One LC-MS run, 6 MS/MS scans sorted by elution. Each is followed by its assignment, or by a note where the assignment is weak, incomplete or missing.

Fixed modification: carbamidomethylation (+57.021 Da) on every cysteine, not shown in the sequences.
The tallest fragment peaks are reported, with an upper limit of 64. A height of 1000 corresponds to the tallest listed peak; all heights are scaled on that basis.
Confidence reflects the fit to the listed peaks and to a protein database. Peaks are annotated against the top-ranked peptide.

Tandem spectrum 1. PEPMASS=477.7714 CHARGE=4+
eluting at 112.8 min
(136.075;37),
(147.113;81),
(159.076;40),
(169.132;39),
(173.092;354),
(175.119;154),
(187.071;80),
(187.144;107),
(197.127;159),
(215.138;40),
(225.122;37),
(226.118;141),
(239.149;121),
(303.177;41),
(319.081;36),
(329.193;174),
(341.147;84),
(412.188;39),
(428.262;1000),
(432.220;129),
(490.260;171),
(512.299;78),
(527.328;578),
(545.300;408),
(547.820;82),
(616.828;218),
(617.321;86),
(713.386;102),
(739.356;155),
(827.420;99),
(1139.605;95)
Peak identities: [(159.076, "int. TG"), (173.092, "y(2)"), (187.071, "int. GE"), (226.118, "b(2)-17"), (329.193, "y(3)"), (428.262, "y(4)"), (512.299, "b(9)^2"), (527.328, "y(5)"), (547.820, "b(10)^2"), (713.386, "y(7)")]
Match: KNPSVIRDLATGEVVRPG, probability 0.90
Share of listed intensity explained: 53% | Protein: Threonylcarbamoyl-AMP synthase (tsaC, Q88RQ9)

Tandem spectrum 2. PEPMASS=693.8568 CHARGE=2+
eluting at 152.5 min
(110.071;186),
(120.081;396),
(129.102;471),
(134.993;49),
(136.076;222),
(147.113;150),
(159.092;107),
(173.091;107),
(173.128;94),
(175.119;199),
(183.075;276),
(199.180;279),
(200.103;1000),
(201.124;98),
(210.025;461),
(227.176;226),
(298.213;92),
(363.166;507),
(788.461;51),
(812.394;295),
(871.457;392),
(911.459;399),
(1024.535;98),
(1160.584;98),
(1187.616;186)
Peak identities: [(120.081, "imm F"), (129.102, "y(1)-18"), (136.076, "imm Y"), (147.113, "y(1)"), (183.075, "b(2)-17"), (200.103, "b(2)"), (363.166, "b(3)"), (812.394, "y(7)"), (911.459, "y(8)"), (1187.616, "y(10)")]
Match: AQYIVAMTFTNK, probability 0.90
Share of listed intensity explained: 61% | Protein: ATP-dependent DNA helicase Rep (rep, Q88CB7)

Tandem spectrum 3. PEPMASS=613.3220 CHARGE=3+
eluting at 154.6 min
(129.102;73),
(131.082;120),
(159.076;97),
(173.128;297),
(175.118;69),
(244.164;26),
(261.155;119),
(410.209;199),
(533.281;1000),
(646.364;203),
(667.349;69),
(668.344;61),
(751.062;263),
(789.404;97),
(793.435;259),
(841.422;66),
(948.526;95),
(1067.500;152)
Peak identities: [(129.102, "y(1)-18"), (131.082, "y(3)^2"), (261.155, "y(3)"), (410.209, "b(6)^2"), (533.281, "b(8)^2"), (668.344, "b(11)^2"), (789.404, "b(13)^2")]
Match: YRDRIDVFAQALEGGK, probability 0.45 or YRDRLDVFAQALEGGK, probability 0.45

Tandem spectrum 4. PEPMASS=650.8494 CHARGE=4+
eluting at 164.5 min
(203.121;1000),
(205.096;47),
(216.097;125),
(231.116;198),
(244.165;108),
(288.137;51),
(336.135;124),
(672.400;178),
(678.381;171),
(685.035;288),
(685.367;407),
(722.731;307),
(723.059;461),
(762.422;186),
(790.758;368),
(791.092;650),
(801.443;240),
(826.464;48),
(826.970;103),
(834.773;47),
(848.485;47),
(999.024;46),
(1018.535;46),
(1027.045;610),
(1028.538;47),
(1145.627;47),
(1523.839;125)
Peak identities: [(203.121, "a(2)"), (205.096, "int. GF"), (216.097, "int. GGT"), (231.116, "b(2)"), (288.137, "b(3)"), (336.135, "int. MGF"), (672.400, "y(6)"), (678.381, "y(12)^2"), (685.035, "y(20)^3"), (685.367, "y(20)^3 isotope"), (722.731, "y(21)^3"), (723.059, "y(21)^3 isotope"), (762.422, "y(14)^2"), (790.758, "y(23)^3"), (791.092, "y(23)^3 isotope"), (801.443, "y(7)"), (826.464, "y(15)^2"), (1018.535, "y(20)-17^2"), (1027.045, "y(20)^2"), (1145.627, "y(10)"), (1523.839, "y(14)")]
Match: VMGFIGGTADKPAPITDKEAEAILR, probability 0.90
Share of listed intensity explained: 93% | Protein: Transcription termination/antitermination protein NusG (nusG, Q88QP6)

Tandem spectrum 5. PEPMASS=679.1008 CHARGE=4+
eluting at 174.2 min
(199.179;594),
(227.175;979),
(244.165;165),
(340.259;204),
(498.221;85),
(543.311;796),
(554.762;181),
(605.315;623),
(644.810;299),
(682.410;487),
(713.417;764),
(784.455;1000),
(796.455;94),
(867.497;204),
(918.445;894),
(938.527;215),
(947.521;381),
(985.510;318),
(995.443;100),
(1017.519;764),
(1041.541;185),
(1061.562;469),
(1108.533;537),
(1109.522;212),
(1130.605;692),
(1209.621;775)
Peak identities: [(498.221, "b(9)^2"), (554.762, "b(10)^2"), (605.315, "y(12)^2"), (644.810, "b(12)-18^2"), (995.443, "b(9)"), (1041.541, "y(10)"), (1108.533, "b(10)"), (1209.621, "y(12)")]
Match: KEHAEDGDILPTVVPAGPDNPLGPFK, probability 0.60
Probable second peptide in the scan: ILLVDDESAILR/2 at m/z 678.89, with b(2) 227.175, b(3) 340.259, y(8) 918.445, y(9) 1017.519, y(10) 1130.605

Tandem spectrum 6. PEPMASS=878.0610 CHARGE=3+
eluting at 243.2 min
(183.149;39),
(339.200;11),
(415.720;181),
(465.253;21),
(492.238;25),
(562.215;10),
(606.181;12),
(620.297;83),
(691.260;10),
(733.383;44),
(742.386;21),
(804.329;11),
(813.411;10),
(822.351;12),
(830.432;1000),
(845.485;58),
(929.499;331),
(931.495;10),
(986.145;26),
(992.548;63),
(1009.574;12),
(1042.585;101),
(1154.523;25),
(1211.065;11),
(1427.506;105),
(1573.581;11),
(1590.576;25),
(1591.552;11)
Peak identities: [(339.200, "int. PLQ"), (415.720, "y(6)^2"), (465.253, "y(7)^2"), (492.238, "y(3)"), (562.215, "b(5)-18"), (620.297, "y(4)"), (691.260, "b(6)-18"), (733.383, "y(5)"), (813.411, "y(6)-17"), (822.351, "b(7)"), (830.432, "y(6)"), (929.499, "y(7)"), (1042.585, "y(8)"), (1590.576, "b(13)")]
Match: ETSFDELTNCDDYIVPLQMWR, probability 0.90
Share of listed intensity explained: 82% | Protein: DUF934 domain-containing protein (PP_2370, Q88KC0)

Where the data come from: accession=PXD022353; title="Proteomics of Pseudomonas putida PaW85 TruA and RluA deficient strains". Species of origin: Pseudomonas putida KT2440. Recorded for this sample: strain: PaW85 (KT2440 isogenic); material: whole cells; genotype: wild type; medium: M9 glucose + casamino acids; time: mid-log phase. Proteins were subjected to digestion with trypsin. Run on LTQ Orbitrap XL.